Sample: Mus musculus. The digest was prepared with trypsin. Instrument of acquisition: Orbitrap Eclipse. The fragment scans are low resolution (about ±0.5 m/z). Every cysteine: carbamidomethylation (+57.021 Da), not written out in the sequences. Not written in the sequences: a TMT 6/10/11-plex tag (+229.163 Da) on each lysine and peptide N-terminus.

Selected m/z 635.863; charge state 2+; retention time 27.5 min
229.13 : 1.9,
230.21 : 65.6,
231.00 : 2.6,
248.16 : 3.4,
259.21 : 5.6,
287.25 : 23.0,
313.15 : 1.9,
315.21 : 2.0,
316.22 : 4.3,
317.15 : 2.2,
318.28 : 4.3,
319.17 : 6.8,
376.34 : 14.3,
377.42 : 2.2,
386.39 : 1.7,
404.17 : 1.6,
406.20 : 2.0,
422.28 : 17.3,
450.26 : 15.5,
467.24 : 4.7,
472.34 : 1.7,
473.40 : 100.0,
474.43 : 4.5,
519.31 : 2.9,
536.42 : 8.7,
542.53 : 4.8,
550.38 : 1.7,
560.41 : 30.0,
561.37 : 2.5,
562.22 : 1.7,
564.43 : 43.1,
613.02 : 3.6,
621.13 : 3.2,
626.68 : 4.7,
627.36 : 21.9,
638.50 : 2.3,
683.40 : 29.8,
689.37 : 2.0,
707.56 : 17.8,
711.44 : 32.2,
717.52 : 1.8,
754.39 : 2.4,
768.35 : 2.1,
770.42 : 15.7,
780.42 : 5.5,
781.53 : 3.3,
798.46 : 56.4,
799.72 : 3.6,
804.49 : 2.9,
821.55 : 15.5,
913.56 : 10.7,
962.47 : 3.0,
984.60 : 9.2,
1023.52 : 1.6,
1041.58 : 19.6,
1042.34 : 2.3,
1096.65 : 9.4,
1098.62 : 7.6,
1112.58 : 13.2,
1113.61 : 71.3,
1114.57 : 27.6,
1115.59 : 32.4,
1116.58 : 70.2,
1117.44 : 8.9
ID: GYNFSPK
Confidence: 99%
Elemental formula: C54[13C]8H93N11[15N]2O15 | Backbone bonds with an ion: 6 of 6 | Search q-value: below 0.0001 | Protein: Glutathione hydrolase 1 proenzyme (Ggt1, Q60928) | Organism: Mus musculus
Peak identities: a1 = 259.21 | b1 = 287.25 | y1 = 376.34 | y1 iso1 = 377.42 | a2 = 422.28 | b2 = 450.26 | y2 = 473.40 | y2 iso1 = 474.43 | a3 = 536.42 | y3 = 560.41 | y3 iso1 = 561.37 | b3 = 564.43 | a4 = 683.40 | y4 = 707.56 | b4 = 711.44 | a5 = 770.42 | b5-H2O = 780.42 | b5 = 798.46 | y5-NH3 = 804.49 | y5 = 821.55 | y6 = 984.60